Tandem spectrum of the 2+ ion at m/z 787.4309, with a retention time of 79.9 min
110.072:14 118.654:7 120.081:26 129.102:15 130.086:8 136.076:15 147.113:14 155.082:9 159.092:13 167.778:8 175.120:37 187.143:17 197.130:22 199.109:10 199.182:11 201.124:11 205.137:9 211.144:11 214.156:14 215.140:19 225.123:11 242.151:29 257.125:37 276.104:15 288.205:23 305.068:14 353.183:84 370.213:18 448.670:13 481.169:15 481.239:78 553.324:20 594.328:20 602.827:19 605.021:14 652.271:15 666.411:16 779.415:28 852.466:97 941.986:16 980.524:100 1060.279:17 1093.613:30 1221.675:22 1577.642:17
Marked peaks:
110.072  imm. H
175.120  y1+
197.130  a2+
214.156  internal IQ-CO
225.123  b2+
242.151  internal IQ
257.125  internal QQ
288.205  y2+
353.183  b3+
370.213  internal IQQ
481.239  b4+
553.324  y4+
594.328  b5+
602.827  y10-NH3++
666.411  y5+
779.415  b7+
852.466  y7+
980.524  y8+
1093.613  y9+
1221.675  y10+
Ranked matches:
1) [-17.0265]-QIQQLQGELQHLR, probability 99%
Mods: cyclisation to pyroglutamate on the N-terminus | Calculated mass: 1572.8372 Da | Mass error: +6.4 ppm | Share of listed intensity explained: 68% | Bond coverage: 10 of 12 | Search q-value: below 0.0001 | Protein: Coiled-coil domain-containing protein 136 (Ccdc136, Q3TVA9) | Observed mass: 1572.847 Da | Order taken from the database: Q1-I2, Q10-H11

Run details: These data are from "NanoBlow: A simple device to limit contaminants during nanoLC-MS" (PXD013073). Sample species: Mus musculus. The sample: material: brain tryptic digest; dose: 100 ng peptide injected. Digestion protease: trypsin. MS instrument: Q Exactive | fragmentation: HCD.